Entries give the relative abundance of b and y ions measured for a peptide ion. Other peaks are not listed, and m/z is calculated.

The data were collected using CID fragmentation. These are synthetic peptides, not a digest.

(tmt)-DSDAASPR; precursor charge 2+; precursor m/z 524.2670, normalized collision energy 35
873.4152 : 11 [b_7]
776.3624 : 28 [b_6]
703.3369 : 17 [y_7]
689.3303 : 13 [b_5]
618.2932 : 7 [b_4]
616.3049 : 3 [y_6]
547.2561 : 92 [b_3]
501.2780 : 100 [y_5]
432.2292 : 4 [b_2]
430.2408 : 3 [y_4]
359.2037 : 4 [y_3]
345.1971 : 14 [b_1]
308.6561 : 2 [y_6(2+)]
272.1717 : 6 [y_2]
175.1190 : 9 [y_1]

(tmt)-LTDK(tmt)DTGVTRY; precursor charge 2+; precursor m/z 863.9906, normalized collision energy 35
1389.7990 : 1 [b_9]
1384.7269 : 7 [y_10]
1288.7513 : 3 [b_8]
1283.6793 : 3 [y_9]
1189.6829 : 1 [b_7]
1168.6523 : 35 [y_8]
1132.6614 : 1 [b_6]
1031.6138 : 96 [b_5]
916.5868 : 3 [b_4]
811.3945 : 4 [y_7]
773.4537 : 41 [b_10(2+)]
696.3675 : 100 [y_6]
695.4031 : 3 [b_9(2+)]
692.8671 : 4 [y_10(2+)]
644.8793 : 2 [b_8(2+)]
642.3433 : 2 [y_9(2+)]
595.3198 : 7 [y_5]
584.8298 : 41 [y_8(2+)]
566.8344 : 1 [b_6(2+)]
559.3289 : 35 [b_3]
538.2984 : 1 [y_4]
516.3105 : 5 [b_5(2+)]
444.3019 : 1 [b_2]
439.2299 : 1 [y_3]
343.2543 : 5 [b_1]

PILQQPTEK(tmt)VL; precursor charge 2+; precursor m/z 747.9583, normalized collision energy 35
1284.7725 : 4 [y_9]
1171.6884 : 11 [y_8]
1043.6299 : 25 [y_7]
915.5712 : 100 [y_6]
907.4883 : 3 [b_8]
818.5185 : 4 [y_5]
717.4708 : 13 [y_4]
699.4319 : 2 [y_10(2+)]
682.4109 : 71 [b_10(2+)]
677.3981 : 2 [b_6]
642.8899 : 12 [y_9(2+)]
632.8768 : 22 [b_9(2+)]
588.4282 : 8 [y_3]
586.3478 : 4 [y_8(2+)]
580.3453 : 30 [b_5]
522.3185 : 3 [y_7(2+)]
458.2893 : 1 [y_6(2+)]
452.2867 : 10 [b_4]
324.2282 : 6 [b_3]

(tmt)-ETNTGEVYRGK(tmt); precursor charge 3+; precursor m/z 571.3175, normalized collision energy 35
1123.5469 : 2 [b_8]
1037.5941 : 1 [y_7]
960.4836 : 18 [b_7]
861.4152 : 58 [b_6]
851.5300 : 2 [y_5]
752.4617 : 2 [y_4]
732.3726 : 15 [b_5]
677.3698 : 66 [y_10(2+)]
675.3511 : 8 [b_4]
668.8384 : 8 [b_10(2+)]
640.3276 : 20 [b_9(2+)]
626.8460 : 10 [y_9(2+)]
589.3983 : 3 [y_3]
574.3034 : 1 [b_3]
519.3007 : 11 [y_7(2+)]
490.7899 : 4 [y_6(2+)]
460.2605 : 5 [b_2]
433.2972 : 50 [y_2]
426.2687 : 100 [y_5(2+)]
376.7345 : 9 [y_4(2+)]
376.2757 : 18 [y_1]
359.2128 : 15 [b_1]
295.2028 : 2 [y_3(2+)]
188.6415 : 1 [y_1(2+)]